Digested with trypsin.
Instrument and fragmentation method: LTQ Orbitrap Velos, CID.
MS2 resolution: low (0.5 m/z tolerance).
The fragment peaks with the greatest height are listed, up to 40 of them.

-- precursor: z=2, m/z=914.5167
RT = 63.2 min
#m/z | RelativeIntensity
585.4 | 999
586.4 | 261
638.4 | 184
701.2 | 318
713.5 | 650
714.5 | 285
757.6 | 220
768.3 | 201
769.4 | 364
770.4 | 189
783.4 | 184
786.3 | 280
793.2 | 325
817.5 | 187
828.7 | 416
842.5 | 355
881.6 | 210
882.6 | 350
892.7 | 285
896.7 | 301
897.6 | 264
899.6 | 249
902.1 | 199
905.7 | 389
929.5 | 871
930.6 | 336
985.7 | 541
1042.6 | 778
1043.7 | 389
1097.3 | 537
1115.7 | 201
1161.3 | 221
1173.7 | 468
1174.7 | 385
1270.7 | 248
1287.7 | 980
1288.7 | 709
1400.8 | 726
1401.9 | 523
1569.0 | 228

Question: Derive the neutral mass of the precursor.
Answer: First m/z − 1.00728, then × 2: 1827.019 Da.

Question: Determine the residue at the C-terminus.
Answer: K, that is, lysine.

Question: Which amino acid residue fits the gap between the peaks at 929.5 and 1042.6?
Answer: The gap comes to 113.1. The residue that fits is leucine or isoleucine (L/I), residue mass 113.1.

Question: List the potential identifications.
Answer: TAAAILNMLSEKPEVLK [almost certain, 99%]

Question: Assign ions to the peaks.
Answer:
585.4 → y5
1287.7 → y11
929.5 → y8
1042.6 → y9
1400.8 → y12
1288.7 → y11 isotope
713.5 → y6
1401.9 → y12 isotope
1173.7 → y10
828.7 → y15^2
905.7 → p-H2O^2
1043.7 → y9 isotope
1174.7 → y10 isotope
769.4 → b8-NH3
842.5 → y7
930.6 → y8 isotope
793.2 → y14^2
701.2 → y12^2
714.5 → y6 isotope
786.3 → b8
586.4 → y5 isotope
899.6 → b9
1270.7 → y11-NH3
1569.0 → b15
757.6 → y13^2
881.6 → b9-H2O
1115.7 → b11
770.4 → b8-NH3 isotope
638.4 → b7-NH3

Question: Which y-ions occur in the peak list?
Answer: y5, y6, y7, y8, y9, y10, y11, y12, y13, y14 and y15.